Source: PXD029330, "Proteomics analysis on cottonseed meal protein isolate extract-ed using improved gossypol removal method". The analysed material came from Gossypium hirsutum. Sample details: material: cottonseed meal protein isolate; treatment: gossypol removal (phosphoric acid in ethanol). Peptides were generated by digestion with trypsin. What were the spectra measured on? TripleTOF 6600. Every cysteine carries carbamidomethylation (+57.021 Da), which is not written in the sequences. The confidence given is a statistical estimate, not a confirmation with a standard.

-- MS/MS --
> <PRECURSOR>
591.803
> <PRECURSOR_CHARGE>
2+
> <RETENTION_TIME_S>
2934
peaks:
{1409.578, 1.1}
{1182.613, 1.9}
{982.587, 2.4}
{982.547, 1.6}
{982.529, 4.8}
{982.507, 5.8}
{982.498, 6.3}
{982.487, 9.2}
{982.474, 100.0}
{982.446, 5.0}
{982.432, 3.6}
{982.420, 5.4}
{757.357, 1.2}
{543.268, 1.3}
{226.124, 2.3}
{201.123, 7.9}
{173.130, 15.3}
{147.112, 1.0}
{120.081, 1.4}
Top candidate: TVPQNFAFMK (60%) / none of these (40%)
Fragment matches: 147.112 [y1], 757.357 [y6], 982.487 [y8], 201.123 [b2], 173.130 [a2], 120.081 [imm(F)]